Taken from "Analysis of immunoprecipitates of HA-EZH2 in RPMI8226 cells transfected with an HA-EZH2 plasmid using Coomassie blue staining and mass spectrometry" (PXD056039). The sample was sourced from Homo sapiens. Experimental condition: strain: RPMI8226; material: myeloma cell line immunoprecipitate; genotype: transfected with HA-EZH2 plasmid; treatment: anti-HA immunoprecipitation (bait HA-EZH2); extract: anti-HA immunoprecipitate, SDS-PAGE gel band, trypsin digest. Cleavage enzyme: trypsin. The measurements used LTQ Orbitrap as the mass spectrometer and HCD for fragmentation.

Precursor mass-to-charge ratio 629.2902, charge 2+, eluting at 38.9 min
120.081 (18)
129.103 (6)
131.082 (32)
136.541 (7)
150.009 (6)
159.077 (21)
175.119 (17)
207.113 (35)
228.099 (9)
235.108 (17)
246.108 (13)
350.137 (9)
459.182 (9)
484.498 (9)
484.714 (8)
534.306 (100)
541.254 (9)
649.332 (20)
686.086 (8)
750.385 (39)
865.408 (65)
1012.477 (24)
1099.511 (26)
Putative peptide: SASFN[Deamidated]TDPYVR - near certain
Mods: deamidation on N5
Elemental formula: C55H80N14O20
Monoisotopic mass: 1256.5673 Da
Share of listed intensity explained: 89%
Bonds covered: 7 of 10
Source protein: Protein argonaute-2 (AGO2, Q9UKV8)
Protein positions: 385-395
Taxon: Homo sapiens
Precursor neutral mass: 1256.566 Da
Residues the ladder does not order: S1-A2, P8-V10
Identified fragments: y(1) 175.119 | y(4) 534.306 | y(5) 649.332 | y(6) 750.385 | y(7) 865.408 | y(8) 1012.477 | y(9) 1099.511 | b(2) 159.077 | b(3) 246.108 | y(9)-H2O^2 541.254 | b(3)-H2O 228.099 | a(2) 131.082 | internal SF-CO 207.113 | internal SF 235.108 | internal SFN[Deamidated] 350.137 | immonium F 120.081